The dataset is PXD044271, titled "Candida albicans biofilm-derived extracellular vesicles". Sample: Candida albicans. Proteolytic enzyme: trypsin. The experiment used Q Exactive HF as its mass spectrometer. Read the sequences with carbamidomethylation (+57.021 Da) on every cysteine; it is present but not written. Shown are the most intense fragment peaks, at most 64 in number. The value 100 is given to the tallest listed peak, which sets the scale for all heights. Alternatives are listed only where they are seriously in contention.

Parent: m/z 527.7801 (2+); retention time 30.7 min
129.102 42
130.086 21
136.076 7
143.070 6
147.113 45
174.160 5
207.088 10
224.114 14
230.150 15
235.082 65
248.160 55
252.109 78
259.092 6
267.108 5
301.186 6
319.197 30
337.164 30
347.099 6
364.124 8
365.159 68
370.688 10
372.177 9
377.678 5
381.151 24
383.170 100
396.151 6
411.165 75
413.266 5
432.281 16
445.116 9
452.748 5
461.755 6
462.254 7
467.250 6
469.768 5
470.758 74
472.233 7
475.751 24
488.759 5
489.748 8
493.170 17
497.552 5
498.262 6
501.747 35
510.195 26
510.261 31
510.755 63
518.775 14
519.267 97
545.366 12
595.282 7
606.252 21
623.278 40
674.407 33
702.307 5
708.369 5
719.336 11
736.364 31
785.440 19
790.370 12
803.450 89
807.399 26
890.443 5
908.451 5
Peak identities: 147.113 = y1 +K | 248.160 = y2 +T | 319.197 = y3 +A | 432.281 = y4 +L | 545.366 = y5 +L | 674.407 = y6 +E | 803.450 = y7 +E | 470.758 = y8^2+ +H | 252.109 = b2 +NH | 381.151 = b3 +E | 510.195 = b4 +E | 623.278 = b5 +L | 736.364 = b6 +L | 807.399 = b7 +A | 908.451 = b8 +T | 129.102 = y1-18 | 130.086 = y1-17 | 230.150 = y2-18 | 301.186 = y3-18 | 785.440 = y7-18 | 461.755 = y8-18^2+ | 235.082 = b2-17 | 364.124 = b3-17 | 493.170 = b4-17 | 606.252 = b5-17 | 719.336 = b6-17 | 790.370 = b7-17 | 890.443 = b8-18 | 224.114 = a2 | 595.282 = a5 | 708.369 = a6 | 518.775 = prec-18^2+ | 519.267 = prec-17^2+ | 259.092 = EE internal | 267.108 = HE internal | 372.177 = EEL internal | 396.151 = HEE internal
Call: NHEELLATK, almost certain
Molecular formula: C45H75N13O16; Mass error: +0.2 ppm; Bond coverage: 8 of 8; Organism: Candida albicans; Measured neutral mass: 1053.546 Da